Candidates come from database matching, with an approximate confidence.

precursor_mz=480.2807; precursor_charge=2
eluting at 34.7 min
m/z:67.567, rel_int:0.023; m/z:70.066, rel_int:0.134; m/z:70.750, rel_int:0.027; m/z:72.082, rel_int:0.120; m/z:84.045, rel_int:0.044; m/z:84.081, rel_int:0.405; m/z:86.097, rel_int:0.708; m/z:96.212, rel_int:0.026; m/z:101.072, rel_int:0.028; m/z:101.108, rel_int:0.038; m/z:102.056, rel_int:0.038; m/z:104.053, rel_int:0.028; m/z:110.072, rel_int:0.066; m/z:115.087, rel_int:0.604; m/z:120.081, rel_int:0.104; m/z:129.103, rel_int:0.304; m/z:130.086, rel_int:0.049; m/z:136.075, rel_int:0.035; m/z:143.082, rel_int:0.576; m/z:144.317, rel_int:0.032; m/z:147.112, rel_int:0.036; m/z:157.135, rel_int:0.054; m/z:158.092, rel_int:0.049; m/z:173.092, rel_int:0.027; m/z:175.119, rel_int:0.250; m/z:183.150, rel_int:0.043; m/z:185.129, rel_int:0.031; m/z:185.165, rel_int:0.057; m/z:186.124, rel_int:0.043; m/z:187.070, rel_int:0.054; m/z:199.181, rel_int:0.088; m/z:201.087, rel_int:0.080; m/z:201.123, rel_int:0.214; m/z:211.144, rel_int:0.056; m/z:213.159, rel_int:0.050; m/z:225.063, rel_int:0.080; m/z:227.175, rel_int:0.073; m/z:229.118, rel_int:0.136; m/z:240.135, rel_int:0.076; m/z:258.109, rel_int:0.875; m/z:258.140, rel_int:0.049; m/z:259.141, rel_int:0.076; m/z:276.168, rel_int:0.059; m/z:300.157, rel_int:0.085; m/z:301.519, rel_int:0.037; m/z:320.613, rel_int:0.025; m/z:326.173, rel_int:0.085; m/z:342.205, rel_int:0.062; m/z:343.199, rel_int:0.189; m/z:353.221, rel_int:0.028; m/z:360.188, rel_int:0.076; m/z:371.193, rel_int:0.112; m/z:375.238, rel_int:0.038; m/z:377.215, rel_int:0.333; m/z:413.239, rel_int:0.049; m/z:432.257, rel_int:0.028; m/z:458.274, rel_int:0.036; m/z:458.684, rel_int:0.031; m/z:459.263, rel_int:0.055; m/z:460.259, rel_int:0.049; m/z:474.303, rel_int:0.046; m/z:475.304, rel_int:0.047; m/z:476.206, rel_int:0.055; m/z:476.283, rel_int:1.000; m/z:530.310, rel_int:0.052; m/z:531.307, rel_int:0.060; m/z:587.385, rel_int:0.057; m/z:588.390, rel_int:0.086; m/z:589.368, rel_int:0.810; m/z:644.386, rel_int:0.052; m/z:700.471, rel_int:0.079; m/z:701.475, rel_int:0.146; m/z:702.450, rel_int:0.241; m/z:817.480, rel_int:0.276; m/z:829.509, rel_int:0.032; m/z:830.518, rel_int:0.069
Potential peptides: {"AADLLVTTR": "very high"}
Modifications: none; Molecular formula: C41H74N12O14; Calculated mass: 958.5447 Da; Error: +2.2 ppm; Intensity explained: 70%; Bonds covered: 7 of 8; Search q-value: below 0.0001; Protein match: Pyrroline-5-carboxylate reductase (proC, A0ABY6ID31); Location: 28-36; Neutral mass: 958.547 Da; Stretches of unproven order: none
Peak identities:
72.082  imm. V
86.097  imm. L/I
115.087  a2
143.082  b2
158.092  y1-NH3
175.119  y1
185.165  int. LV-CO
187.070  int. AD
199.181  int. LL-CO
201.123  int. VT
213.159  int. LV
227.175  int. LL
229.118  int. DL
258.109  b3
259.141  y2-NH3
276.168  y2
300.157  int. ADL
342.205  int. DLL
343.199  a4
360.188  y3-NH3
371.193  b4
377.215  y3
413.239  int. ADLL
458.274  y4-H2O
476.283  y4
589.368  y5
702.450  y6
817.480  y7
Probably co-isolated: KELLVLSR (2+, m/z 479.31): y3 375.238, y4 474.303, y5 587.385, y6 700.471

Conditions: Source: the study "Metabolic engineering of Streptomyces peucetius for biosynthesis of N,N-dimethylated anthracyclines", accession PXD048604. Origin (species): Streptomyces peucetius subsp. caesius. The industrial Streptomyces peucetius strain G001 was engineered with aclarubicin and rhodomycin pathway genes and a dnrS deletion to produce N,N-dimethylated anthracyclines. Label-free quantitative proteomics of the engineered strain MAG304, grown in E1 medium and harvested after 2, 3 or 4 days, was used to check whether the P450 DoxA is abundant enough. Proteolytic enzyme: trypsin. The fragmentation method was HCD, and the measurements were made on Q Exactive HF.